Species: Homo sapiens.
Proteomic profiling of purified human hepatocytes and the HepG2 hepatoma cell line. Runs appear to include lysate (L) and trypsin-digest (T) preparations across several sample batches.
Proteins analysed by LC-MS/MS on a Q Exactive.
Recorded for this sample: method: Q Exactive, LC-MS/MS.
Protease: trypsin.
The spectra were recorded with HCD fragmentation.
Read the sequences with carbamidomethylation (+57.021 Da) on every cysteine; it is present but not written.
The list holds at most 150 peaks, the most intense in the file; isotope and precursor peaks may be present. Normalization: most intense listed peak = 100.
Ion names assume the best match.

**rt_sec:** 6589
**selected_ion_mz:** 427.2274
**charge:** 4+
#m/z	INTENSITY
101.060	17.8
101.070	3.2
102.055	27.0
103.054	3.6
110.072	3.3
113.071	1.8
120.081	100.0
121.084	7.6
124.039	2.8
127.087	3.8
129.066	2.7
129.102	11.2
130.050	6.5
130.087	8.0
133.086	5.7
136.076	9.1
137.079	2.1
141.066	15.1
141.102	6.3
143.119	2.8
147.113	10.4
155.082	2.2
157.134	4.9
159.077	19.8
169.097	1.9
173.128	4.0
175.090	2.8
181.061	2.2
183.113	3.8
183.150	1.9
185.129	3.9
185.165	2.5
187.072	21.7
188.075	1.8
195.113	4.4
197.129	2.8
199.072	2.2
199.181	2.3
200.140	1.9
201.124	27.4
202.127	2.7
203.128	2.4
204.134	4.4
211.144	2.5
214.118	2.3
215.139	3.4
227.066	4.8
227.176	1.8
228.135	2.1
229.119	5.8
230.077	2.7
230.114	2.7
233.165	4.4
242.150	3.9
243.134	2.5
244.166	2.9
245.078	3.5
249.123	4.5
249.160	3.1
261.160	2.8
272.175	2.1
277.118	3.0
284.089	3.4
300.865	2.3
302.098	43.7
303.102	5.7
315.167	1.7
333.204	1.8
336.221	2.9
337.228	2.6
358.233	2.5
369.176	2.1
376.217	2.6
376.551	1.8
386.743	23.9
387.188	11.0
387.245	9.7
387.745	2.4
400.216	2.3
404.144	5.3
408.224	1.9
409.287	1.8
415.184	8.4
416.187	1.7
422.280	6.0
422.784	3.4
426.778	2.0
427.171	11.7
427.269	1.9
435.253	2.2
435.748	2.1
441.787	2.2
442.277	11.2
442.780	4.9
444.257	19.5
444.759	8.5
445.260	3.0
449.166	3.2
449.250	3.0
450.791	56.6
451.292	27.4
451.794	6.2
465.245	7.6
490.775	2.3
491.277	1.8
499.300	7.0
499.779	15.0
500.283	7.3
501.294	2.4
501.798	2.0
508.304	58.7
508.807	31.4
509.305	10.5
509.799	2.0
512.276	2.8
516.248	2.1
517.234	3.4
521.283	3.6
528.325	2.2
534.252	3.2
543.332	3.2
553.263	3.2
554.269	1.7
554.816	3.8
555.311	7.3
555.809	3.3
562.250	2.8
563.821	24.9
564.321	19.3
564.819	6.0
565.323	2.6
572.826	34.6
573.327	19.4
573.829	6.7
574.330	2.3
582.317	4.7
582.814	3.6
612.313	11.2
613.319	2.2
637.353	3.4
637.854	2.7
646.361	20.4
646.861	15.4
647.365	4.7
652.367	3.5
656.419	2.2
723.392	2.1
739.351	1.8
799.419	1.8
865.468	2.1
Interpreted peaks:
mz,ion
147.113,y1
422.280,y7++
450.791,y8++
300.865,y8+++
508.304,y9++
572.826,y10++
646.361,y11++
187.072,b2
302.098,b3
415.184,b4
562.250,b5
129.102,y1-H2O
130.087,y1-NH3
543.332,y4-NH3
272.175,y4-NH3++
656.419,y5-NH3
441.787,y8-H2O++
442.277,y8-NH3++
499.300,y9-H2O++
563.821,y10-H2O++
637.353,y11-H2O++
284.089,b3-H2O
159.077,a2
387.188,a4
199.181,II-CO internal
201.124,DL-CO internal
227.066,ED-H2O internal
227.176,II internal
228.135,GGI internal
229.119,DL internal
230.077,DGG internal
233.165,LF-CO internal
245.078,ED internal
249.123,FE-CO internal
261.160,LF internal
277.118,FE internal
449.166,FEDG internal
102.055,immonium E
120.081,immonium F
121.084,immonium F 13C
188.075,b2 13C
202.127,DL-CO internal 13C
303.102,b3 13C
416.187,b4 13C
422.784,y7++ 13C
442.780,y8-NH3++ 13C
451.292,y8++ 13C
451.794,y8++ 13C2
508.807,y9++ 13C
509.305,y9++ 13C2
564.321,y10-H2O++ 13C
564.819,y10-H2O++ 13C2
565.323,y10-H2O++ 13C3
573.327,y10++ 13C
573.829,y10++ 13C2
574.330,y10++ 13C3
637.854,y11-H2O++ 13C
646.861,y11++ 13C
647.365,y11++ 13C2
Plausible peptides:
  GEDLFEDGGIIRRTK - secure, 99%
PTMs: none | Molecular formula: C73H120N22O25 | Monoisotopic mass: 1704.8795 Da | Mass error: +0.6 ppm | Backbone bonds with an ion: 8 of 14 | Protein match: Peptidyl-prolyl cis-trans isomerase FKBP5 (FKBP5, Q13451) | Protein's organism: Homo sapiens | Order not shown by the fragments: G1-E2, G9-T14